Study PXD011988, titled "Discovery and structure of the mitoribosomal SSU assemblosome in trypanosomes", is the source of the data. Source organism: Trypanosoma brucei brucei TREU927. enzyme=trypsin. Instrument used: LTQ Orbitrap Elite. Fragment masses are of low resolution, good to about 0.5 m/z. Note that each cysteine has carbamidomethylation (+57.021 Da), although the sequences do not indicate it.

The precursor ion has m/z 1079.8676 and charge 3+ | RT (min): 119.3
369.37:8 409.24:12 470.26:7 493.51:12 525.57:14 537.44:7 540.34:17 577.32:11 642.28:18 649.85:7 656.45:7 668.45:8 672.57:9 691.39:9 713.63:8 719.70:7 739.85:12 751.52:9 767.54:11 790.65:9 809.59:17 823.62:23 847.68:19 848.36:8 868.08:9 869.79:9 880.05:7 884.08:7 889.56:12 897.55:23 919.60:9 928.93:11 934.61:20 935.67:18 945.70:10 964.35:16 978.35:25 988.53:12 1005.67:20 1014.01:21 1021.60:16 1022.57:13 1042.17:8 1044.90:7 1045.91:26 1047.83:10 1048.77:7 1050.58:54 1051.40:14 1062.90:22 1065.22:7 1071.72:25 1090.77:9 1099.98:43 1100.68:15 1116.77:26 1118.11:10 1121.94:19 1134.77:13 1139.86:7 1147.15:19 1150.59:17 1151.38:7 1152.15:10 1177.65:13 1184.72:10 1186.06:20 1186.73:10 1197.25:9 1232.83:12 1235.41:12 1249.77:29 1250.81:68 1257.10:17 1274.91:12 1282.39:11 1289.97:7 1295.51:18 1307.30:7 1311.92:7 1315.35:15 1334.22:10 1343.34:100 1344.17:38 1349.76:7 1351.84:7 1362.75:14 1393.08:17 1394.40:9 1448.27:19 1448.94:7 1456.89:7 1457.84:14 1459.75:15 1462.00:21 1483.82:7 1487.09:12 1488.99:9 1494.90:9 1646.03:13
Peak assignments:
577.32,y5
691.39,y6
790.65,y7
847.68,y8
934.61,y9
1005.67,y10
1134.77,y11
1483.82,y14
928.93,y17++
964.35,y18++
1021.60,y19++
1099.98,y21++
1343.34,y26++
1393.08,y27++
1456.89,y28++
1139.86,b11
1311.92,b13
Hits: {"ILVQVGEEATVGDAVCLIVDEASGVNSDEVK, carrying a sodium ion in place of a proton (+21.982 Da) at an undetermined site": "high, 90%"}
Protein match: Dihydrolipoamide acetyltransferase component of pyruvate dehydrogenase complex (Tb10.6k15.3080, Q38AK7); Protein positions: 79-109; Organism: Trypanosoma brucei; Precursor neutral mass: 3236.581 Da